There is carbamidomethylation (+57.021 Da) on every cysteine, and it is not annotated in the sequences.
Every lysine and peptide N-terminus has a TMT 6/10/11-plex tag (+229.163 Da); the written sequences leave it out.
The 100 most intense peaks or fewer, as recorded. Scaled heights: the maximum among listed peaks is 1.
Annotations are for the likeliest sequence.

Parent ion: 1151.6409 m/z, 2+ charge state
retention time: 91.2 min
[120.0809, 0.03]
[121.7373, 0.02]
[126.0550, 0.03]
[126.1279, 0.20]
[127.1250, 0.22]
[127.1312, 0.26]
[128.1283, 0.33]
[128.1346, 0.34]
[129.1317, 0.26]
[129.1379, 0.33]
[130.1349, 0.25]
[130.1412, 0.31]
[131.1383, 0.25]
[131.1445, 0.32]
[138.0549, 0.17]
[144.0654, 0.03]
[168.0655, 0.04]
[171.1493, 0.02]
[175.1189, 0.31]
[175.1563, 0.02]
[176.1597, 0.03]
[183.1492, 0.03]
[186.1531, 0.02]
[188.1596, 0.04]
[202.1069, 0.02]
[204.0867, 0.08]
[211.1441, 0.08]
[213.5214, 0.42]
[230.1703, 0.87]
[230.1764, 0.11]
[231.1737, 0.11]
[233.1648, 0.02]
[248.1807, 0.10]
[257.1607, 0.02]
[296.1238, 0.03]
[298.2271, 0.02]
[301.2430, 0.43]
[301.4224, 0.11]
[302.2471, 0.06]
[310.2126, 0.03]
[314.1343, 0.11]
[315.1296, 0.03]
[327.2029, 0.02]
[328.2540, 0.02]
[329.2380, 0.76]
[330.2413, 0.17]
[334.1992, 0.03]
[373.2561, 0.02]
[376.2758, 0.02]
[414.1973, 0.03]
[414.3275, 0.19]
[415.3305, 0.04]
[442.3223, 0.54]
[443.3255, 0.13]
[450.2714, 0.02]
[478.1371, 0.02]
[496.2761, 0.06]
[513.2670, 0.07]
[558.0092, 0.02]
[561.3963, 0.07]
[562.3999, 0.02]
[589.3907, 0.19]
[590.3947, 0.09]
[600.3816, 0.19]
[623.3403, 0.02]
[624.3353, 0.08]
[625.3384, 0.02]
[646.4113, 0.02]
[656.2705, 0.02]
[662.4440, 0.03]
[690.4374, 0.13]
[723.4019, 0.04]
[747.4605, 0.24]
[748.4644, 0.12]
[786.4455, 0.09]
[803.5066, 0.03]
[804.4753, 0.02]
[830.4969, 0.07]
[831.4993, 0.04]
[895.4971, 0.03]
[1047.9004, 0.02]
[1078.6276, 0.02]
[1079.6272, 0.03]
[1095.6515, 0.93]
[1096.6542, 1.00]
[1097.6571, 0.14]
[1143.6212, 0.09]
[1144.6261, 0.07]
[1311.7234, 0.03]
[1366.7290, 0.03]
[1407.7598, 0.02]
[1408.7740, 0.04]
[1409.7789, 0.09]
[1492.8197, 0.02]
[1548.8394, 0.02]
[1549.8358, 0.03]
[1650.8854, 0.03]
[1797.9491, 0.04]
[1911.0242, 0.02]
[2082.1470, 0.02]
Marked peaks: y1 +R at 175.1189, y3 +VV at 373.2561, y5 +QV at 600.3816, y7 +GE at 786.4455, y10 +PLV at 1095.6515, y12 +TD at 1311.7234, y13 +P at 1408.7740, b1 +V at 329.2380, b2 +I at 442.3223, b3 +F at 589.3907, b4 +T at 690.4374, b5 +G at 747.4605, y2-NH3 at 257.1607, y10-NH3 at 1078.6276, y15-CH4SO at 1548.8394, b6-CH4SO at 830.4969, b9-CH4SO at 1143.6212, a1 at 301.2430, a2 at 414.3275, a3 at 561.3963, a4 at 662.4440, int. PL-CO at 183.1492, int. PL at 211.1441, int. PTD-H2O at 296.1238, int. PLV at 310.2126, int. PTD at 314.1343, int. GEQ at 315.1296, int. QVV at 327.2029, int. VGEQ at 414.1973, int. PLVGE at 496.2761, int. PTDPLV at 623.3403, int. PLVGEQ at 624.3353, imm F at 120.0809, tag ion at 230.1703, reporter ion at 126.1279, reporter ion at 127.1250, reporter ion at 127.1312, reporter ion at 128.1283, reporter ion at 128.1346, reporter ion at 129.1317, reporter ion at 129.1379, reporter ion at 130.1349, reporter ion at 130.1412, reporter ion at 131.1383, reporter ion at 131.1445, tag ion iso1 at 231.1737, a1 iso1 at 302.2471, b1 iso1 at 330.2413, a2 iso1 at 415.3305, b2 iso1 at 443.3255, a3 iso1 at 562.3999, b3 iso1 at 590.3947, int. PLVGEQ iso1 at 625.3384, b5 iso1 at 748.4644, b6-CH4SO iso1 at 831.4993, y10-NH3 iso1 at 1079.6272, y10 iso1 at 1096.6542, y10 iso2 at 1097.6571, b9-CH4SO iso1 at 1144.6261, y15-CH4SO iso1 at 1549.8358
Potential peptides:
1. VIFTGM[Oxidation]PTDPLVGEQVVVR | 99%
Monoisotopic mass: 2301.2605 Da
Mass error: +2.9 ppm
Matched intensity: 85%
Cleavages seen: 12 of 18
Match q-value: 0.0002
Source protein: Myotubularin-related protein 5 (Sbf1, Q6ZPE2)
Neutral mass: 2301.267 Da

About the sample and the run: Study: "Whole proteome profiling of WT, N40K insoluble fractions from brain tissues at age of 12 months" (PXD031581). The sample was prepared from Mus musculus. Experimental condition: run type: fraction series; material: hippocampus; time: 12 months of age; extract: RIPA-insoluble fraction (8 M urea, 2% SDS); tmt mix: wild type and N40K transgenic; fraction: 25. Protease for the digest: trypsin. Mass spectrometer Q Exactive HF, fragmentation HCD.